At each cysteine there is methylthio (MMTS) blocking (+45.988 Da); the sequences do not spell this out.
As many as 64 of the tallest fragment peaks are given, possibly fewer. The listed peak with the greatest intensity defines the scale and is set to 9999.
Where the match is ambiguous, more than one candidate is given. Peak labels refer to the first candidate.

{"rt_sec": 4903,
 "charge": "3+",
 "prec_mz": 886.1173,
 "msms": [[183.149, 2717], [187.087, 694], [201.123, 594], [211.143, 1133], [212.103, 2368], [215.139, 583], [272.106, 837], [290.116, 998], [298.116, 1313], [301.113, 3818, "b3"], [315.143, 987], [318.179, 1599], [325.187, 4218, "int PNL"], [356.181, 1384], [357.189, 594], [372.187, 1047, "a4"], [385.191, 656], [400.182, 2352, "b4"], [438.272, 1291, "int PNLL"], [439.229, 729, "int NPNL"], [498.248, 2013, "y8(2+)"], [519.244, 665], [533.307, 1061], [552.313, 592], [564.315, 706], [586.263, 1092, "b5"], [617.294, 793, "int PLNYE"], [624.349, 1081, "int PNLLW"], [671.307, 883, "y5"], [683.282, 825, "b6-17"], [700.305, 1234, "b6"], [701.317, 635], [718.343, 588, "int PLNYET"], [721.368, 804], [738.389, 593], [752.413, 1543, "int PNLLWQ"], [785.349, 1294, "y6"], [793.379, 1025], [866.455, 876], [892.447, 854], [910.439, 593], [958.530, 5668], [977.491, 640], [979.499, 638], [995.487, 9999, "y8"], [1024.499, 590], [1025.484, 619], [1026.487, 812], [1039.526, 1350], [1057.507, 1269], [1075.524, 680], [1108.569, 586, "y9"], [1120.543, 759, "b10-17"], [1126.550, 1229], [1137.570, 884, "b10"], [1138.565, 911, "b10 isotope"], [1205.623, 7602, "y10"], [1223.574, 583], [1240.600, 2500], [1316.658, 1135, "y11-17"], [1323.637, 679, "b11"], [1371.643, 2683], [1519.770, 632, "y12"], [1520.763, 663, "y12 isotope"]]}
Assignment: GDQVWNPNLLWQPIPLNYETMK
Estimated confidence: 98%
Mods: none | Calculated monoisotopic mass: 2655.3155 Da | Precursor mass error: +5.5 ppm | Matched intensity: 52% | Protein: Venom acid phosphatase Acph-1 isoform X1 (LOC103511891, A0A1S3D5S2) | Location: 167-188 | Precursor neutral mass: 2655.330 Da | Order not fixed by the main ion series: G1-Q3, P7-L10, P15-L16, Y18-K22

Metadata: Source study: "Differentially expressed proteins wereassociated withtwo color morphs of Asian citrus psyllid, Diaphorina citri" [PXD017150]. organism=Diaphorina citri. Proteolysis: trypsin. Instrument = Q Exactive.